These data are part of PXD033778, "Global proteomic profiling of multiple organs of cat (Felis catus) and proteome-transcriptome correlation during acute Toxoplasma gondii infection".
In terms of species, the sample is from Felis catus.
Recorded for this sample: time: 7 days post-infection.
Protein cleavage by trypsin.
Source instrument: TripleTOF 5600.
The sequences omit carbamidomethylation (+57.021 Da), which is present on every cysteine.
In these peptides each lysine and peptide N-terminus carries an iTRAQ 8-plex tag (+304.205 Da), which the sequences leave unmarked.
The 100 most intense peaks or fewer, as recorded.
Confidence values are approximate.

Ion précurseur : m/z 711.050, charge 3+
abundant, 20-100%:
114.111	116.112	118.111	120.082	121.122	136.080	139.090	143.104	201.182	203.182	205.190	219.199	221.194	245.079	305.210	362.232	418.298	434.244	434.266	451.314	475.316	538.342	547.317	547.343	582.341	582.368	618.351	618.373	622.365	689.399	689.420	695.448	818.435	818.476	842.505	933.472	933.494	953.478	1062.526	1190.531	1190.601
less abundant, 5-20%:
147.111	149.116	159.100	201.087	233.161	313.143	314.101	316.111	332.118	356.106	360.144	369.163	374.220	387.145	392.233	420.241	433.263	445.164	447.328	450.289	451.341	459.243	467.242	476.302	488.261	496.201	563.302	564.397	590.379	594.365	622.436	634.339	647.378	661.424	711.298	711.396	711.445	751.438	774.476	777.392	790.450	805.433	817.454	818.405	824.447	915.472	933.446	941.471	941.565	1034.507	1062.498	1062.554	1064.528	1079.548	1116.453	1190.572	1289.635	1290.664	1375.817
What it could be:
1) ELAAEDEQVFLMK, 99%
Elemental formula: C81[13C]14H155N21[15N]2O29S
Theoretical neutral mass: 2130.1492 Da
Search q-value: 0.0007
Species: Felis catus
Measured neutral mass: 2130.128 Da
Order not shown by the fragments: E1-L2, E5-D6
Labelled peaks: 114.11 (reporter ion) | 116.11 (reporter ion) | 118.11 (reporter ion) | 121.12 (reporter ion) | 305.21 (whole tag) | 316.11 (int AED) | 451.31 (y1) | 547.34 (b2) | 582.37 (y2) | 590.38 (a3) | 618.37 (b3) | 689.42 (b4) | 695.45 (y3) | 842.51 (y4) | 915.47 (b6-H2O) | 933.49 (b6) | 941.57 (y5) | 1062.53 (b7) | 1190.57 (b8) | 1289.64 (b9)